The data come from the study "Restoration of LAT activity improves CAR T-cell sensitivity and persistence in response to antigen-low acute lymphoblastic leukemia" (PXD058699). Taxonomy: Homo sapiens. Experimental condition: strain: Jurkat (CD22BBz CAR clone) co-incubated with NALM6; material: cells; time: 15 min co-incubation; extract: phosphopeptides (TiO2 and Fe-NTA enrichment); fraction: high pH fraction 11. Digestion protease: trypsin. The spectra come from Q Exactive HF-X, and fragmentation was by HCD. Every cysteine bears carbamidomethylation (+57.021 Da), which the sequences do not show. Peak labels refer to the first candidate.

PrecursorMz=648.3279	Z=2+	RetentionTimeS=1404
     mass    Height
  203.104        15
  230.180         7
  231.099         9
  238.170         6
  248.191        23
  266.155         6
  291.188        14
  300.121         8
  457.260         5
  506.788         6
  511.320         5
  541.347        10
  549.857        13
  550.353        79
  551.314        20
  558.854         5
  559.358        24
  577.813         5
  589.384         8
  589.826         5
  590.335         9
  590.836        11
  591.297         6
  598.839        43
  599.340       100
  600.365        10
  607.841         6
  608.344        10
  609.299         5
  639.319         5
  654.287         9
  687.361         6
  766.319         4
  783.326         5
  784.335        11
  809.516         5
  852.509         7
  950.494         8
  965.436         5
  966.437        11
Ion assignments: 248.19 y_2 +PK[Label:2H(4)]; 609.30 y_5 +PPS[Phospho]; 291.19 b_3 +AGR[Label:13C(6)]; 687.36 b_6 +PS[Phospho]K[Label:2H(4)]; 230.18 y_2-H2O; 511.32 y_5-H3PO4; 457.26 b_5-H3PO4; 589.38 b_6-H3PO4; 950.49 b_9-H3PO4; 599.34 precursor-H3PO4++; 639.32 precursor-H2O++
Candidates, best first:
1. AGR[Label:13C(6)]PS[Phospho]K[Label:2H(4)]PPS[Phospho]PK[Label:2H(4)]: likely, 80%
Observed mass: 1294.641 Da